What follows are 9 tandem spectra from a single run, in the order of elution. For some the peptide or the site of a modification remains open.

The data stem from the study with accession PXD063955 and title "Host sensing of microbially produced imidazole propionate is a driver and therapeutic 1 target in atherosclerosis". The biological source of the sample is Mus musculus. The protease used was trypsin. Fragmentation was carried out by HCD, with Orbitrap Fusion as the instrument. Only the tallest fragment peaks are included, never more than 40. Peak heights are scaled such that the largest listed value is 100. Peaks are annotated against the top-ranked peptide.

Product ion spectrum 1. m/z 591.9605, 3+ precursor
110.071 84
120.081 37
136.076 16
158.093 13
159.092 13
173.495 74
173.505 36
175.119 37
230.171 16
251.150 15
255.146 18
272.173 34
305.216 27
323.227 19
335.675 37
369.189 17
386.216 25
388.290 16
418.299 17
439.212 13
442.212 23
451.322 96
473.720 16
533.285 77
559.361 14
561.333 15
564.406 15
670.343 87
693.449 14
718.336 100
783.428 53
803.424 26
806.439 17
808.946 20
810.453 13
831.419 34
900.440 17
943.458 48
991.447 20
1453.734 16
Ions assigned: 110.071 = imm H, 120.081 = imm F, 158.093 = y1-NH3, 175.119 = y1, 251.150 = internal LH, 255.146 = y2-NH3, 272.173 = y2, 305.216 = cleaved tag, 335.675 = y5++, 369.189 = y3-NH3, 386.216 = y3, 533.285 = y4, 670.343 = y5, 718.336 = b4, 783.428 = y6, 803.424 = a5, 831.419 = b5, 943.458 = y7, 991.447 = b6
Candidate: [TMTpro]-DSNN[Ammonia-loss]LC[Carbamidomethyl]LHFNPR, probability 35%; alternatively [TMTpro]-DSN[Ammonia-loss]NLC[Carbamidomethyl]LHFNPR, probability 35%
Precursor neutral mass: 1772.860 Da

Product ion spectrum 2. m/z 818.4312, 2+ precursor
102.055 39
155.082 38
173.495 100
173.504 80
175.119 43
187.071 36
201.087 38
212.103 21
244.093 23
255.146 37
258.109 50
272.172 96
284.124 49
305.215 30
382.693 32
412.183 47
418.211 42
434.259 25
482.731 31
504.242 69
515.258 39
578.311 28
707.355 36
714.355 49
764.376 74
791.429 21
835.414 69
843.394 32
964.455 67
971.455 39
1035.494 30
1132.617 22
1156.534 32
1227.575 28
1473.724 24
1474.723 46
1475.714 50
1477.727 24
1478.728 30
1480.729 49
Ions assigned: 102.055 = imm E, 175.119 = y1, 305.215 = cleaved tag, 504.242 = y4, 714.355 = y6-H2O, 791.429 = b5, 1132.617 = b8
Candidate: [TMTpro]-GATQQ[Deamidated]ILDEAER, probability 20%; alternatively [TMTpro]-GATQ[Deamidated]QILDEAER, probability 15%
Precursor neutral mass: 1634.848 Da

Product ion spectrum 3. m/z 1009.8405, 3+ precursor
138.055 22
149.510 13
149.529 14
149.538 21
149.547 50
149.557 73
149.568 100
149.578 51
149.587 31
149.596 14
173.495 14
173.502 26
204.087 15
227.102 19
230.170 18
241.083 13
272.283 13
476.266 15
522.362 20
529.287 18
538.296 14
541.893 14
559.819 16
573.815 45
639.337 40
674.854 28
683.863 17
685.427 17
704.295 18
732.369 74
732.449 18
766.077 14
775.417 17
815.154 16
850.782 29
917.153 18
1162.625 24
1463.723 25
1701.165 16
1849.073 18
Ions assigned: 529.287 = b7-H2O++, 538.296 = b7++, 573.815 = b8++, 639.337 = b9++, 674.854 = b10++, 704.295 = y6, 732.369 = b11++, 1162.625 = b16++, 1463.723 = b11
Candidate: [TMTpro]-RLNEGNSAMAN[Deamidated]GIEK[TMTpro]EPEAQEM, probability 85%
PTMs: a TMTpro tag on the N-terminus, deamidation on N11 and a TMTpro tag on K15
Chemical formula: C113[13C]14H209N31[15N]4O45S2
Bond coverage: 6 of 21
Precursor neutral mass: 3026.500 Da

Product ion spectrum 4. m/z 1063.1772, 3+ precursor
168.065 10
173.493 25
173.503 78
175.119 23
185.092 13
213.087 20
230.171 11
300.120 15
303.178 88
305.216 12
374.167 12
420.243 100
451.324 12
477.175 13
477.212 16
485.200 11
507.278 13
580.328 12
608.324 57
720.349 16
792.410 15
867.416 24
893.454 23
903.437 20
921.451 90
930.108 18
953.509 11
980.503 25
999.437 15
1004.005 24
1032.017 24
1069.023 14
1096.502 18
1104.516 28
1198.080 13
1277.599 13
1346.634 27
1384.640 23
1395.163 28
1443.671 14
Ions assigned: 175.119 = y1, 303.178 = y2, 305.216 = cleaved tag, 374.167 = internal TQGS, 420.243 = b1, 720.349 = b4, 867.416 = b5, 980.503 = b6, 999.437 = y8, 1104.516 = y19++, 1384.640 = y24++
Candidate: [TMTpro]-N[Deamidated]GENFIPPENETQGSLRPPEEEDQR, probability 90%
PTMs: a TMTpro tag on the N-terminus and deamidation on N1
Chemical formula: C128[13C]7H208N36[15N]2O51
Bond coverage: 7 of 24
Precursor neutral mass: 3186.510 Da

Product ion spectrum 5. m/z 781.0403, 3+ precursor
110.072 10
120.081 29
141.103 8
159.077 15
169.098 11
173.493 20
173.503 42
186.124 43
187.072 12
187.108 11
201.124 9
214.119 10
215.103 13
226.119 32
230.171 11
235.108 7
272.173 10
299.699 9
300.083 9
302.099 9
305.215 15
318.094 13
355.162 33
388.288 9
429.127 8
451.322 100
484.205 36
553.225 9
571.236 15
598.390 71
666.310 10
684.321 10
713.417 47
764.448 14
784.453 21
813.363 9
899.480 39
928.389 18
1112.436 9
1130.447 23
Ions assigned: 120.081 = imm F, 159.077 = internal DA-CO, 186.124 = a2, 187.072 = internal DA, 187.108 = internal DV-CO, 201.124 = internal SL, 214.119 = b2, 215.103 = internal DV, 226.119 = internal PQ, 299.699 = y2++, 300.083 = internal DSD-H2O, 302.099 = internal DAD, 305.215 = cleaved tag, 318.094 = internal DSD, 355.162 = internal PQE, 451.322 = y1, 484.205 = internal PQEE, 571.236 = internal PQEES, 598.390 = y2, 684.321 = internal PQEESL, 713.417 = y3, 784.453 = y4, 899.480 = y5
Candidate: NVPQEESLEDSDVDADFK[TMTpro], probability 90%
PTMs: a TMTpro tag on K18
Chemical formula: C93[13C]7H154N22[15N]2O40
Bond coverage: 6 of 17
Precursor neutral mass: 2340.099 Da

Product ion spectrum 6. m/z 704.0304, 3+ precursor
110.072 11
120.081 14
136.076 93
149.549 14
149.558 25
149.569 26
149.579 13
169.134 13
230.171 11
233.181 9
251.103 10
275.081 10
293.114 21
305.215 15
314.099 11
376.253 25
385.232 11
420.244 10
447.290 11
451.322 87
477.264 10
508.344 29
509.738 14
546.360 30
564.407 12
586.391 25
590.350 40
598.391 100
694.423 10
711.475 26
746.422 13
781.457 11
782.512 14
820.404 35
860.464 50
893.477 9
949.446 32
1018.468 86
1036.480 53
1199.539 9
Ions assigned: 120.081 = imm F, 136.076 = imm Y, 251.103 = internal SY, 293.114 = internal YE, 305.215 = cleaved tag, 420.244 = b1, 451.322 = y1, 477.264 = b2, 590.350 = b3, 598.391 = y2, 711.475 = y3, 782.512 = y4, 820.404 = b5, 949.446 = b6, 1018.468 = b7-H2O, 1036.480 = b7, 1199.539 = b8
Candidate: [TMTpro]-DGIDDESYEAIFK[TMTpro], probability 99%
PTMs: a TMTpro tag on the N-terminus and a TMTpro tag on K13
Chemical formula: C82[13C]14H146N16[15N]4O32
Bond coverage: 11 of 12
Precursor neutral mass: 2109.069 Da

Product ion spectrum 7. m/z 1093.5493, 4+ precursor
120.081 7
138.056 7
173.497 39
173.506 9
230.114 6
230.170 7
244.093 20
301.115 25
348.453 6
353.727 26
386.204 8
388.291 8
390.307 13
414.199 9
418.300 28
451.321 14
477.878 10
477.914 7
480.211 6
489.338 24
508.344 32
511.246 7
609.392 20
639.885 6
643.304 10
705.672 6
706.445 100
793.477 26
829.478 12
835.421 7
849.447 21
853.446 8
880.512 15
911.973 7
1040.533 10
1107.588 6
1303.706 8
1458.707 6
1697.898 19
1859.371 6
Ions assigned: 120.081 = imm F, 230.114 = internal TQ, 244.093 = b2, 301.115 = b3, 353.727 = y4++, 386.204 = a4, 414.199 = b4, 451.321 = y1, 508.344 = y2, 609.392 = y3, 643.304 = b6, 706.445 = y4, 793.477 = y5, 829.478 = internal PDSPK[TMTpro], 853.446 = b8, 880.512 = y6, 1040.533 = y7
Candidate: NEGITQPLPDSPK[TMTpro]PMGTDQAIDALSSDFTC[Carbamidomethyl]SSPTGK[TMTpro], probability 90%
PTMs: a TMTpro tag on K13, carbamidomethylation on C30 and a TMTpro tag on K36
Chemical formula: C174[13C]14H302N44[15N]4O66S2
Bond coverage: 12 of 35
Precursor neutral mass: 4370.168 Da

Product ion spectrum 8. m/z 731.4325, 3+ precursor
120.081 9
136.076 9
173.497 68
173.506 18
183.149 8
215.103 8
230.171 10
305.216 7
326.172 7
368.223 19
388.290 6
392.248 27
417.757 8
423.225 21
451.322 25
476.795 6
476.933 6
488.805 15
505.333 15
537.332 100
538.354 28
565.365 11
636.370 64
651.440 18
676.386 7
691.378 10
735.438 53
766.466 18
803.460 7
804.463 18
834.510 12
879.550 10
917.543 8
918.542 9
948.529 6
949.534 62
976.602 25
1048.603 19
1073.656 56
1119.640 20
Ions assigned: 120.081 = imm F, 215.103 = internal VN[Deamidated], 305.216 = cleaved tag, 326.172 = internal PLD, 392.248 = b1, 423.225 = internal PPLD, 451.322 = y1, 488.805 = y6++, 537.332 = y7++, 538.354 = y2, 636.370 = b3, 651.440 = y3, 735.438 = b4, 766.466 = y4, 834.510 = b5, 879.550 = y5, 949.534 = b6, 976.602 = y6, 1048.603 = b7, 1073.656 = y7, 1119.640 = b8
Candidate: [TMTpro]-SPFVVN[Deamidated]VAPPLDLSK[TMTpro], probability 99%
PTMs: a TMTpro tag on the N-terminus, deamidation on N6 and a TMTpro tag on K15
Chemical formula: C90[13C]14H168N18[15N]4O28
Bond coverage: 13 of 14
Precursor neutral mass: 2191.276 Da

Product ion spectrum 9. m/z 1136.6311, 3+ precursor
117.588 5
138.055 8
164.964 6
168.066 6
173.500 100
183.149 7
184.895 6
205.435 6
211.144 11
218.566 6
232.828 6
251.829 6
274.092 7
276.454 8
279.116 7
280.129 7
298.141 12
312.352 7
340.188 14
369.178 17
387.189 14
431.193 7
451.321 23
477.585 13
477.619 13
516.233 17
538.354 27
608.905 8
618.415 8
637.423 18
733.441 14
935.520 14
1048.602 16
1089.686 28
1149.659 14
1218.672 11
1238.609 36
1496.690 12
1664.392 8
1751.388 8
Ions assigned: 340.188 = internal PLE, 451.321 = y1, 538.354 = y2, 618.415 = b3, 637.423 = y3, 733.441 = b4, 935.520 = b6, 1048.602 = b7, 1089.686 = y7, 1149.659 = b8, 1218.672 = b9-H2O
Candidate: [TMTpro]-TLVDMALTSPLQDDSINQAPLEIVSK[TMTpro] at M+1, probability 85%
PTMs: a TMTpro tag on the N-terminus and a TMTpro tag on K26
Chemical formula: C137[13C]14H254N32[15N]4O49S
Bond coverage: 9 of 25
Precursor neutral mass: 3406.871 Da (M+1 peak)